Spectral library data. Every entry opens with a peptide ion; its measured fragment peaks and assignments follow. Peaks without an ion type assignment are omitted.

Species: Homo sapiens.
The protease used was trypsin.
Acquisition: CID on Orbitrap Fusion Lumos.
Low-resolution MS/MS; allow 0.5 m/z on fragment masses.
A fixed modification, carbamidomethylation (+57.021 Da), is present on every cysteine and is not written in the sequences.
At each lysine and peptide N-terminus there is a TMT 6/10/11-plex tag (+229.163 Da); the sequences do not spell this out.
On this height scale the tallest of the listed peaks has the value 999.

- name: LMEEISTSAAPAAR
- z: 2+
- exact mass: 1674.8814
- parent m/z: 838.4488
          ProductMz  Relative intensity          annotation
===========================================================
              315.2                 206                  a1
              343.3                 388                  b1
              397.3                 205               y4-17
              414.3                 275                  y4
              474.4                 322                  b2
              603.4                 467                  b3
              643.5                 350                  y7
              704.4                 174                  a4
              732.5                 999                  b4
              744.6                 342                  y8
              831.4                 478                  y9
              845.5                 238                  b5
              944.6                 444                 y10
             1073.6                 335                 y11
             1202.7                 211                 y12
             1262.7                 383                 b10
             1333.8                 301                 y13
Match confidence: 0.99

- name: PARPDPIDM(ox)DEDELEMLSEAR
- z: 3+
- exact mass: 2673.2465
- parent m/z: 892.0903
          ProductMz  Relative intensity          annotation
===========================================================
              383.9                 999                b5^2
              537.4                  60               b3-17
              546.6                 435                b8^2
              575.4                  47                  y5
              677.6                 125               b10^2
              706.4                  70                  y6
              707.4                  29                y6+i
              766.5                 135                  b5
              799.7                 143               b12^2
              835.5                  66                  y7
              836.3                  44                y7+i
             1077.6                 115                  y9
             1078.6                  81                y9+i
             1321.7                  80                 y11
             1322.7                  65               y11+i
             1583.7                  69                 y13
             1908.9                  89                 y16
Match confidence: 0.99

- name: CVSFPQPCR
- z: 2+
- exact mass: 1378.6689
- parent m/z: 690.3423
          ProductMz  Relative intensity          annotation
===========================================================
              362.2                 140                  a1
              390.3                 544                  b1
              415.2                 417               y3-17
              432.2                 243                  y3
              461.4                 103                  a2
              489.3                 274                  b2
              576.4                 460                  b3
              657.4                 697                  y5
              681.5                 637              p-18^2
              705.4                 234               b4-18
              723.4                 565                  b4
              804.4                 268                  y6
              820.5                  69                  b5
              891.6                 673                  y7
              920.5                 149                  a6
              948.5                 999                  b6
              990.6                 530                  y8
             1205.6                 183                  b8
Match confidence: 0.99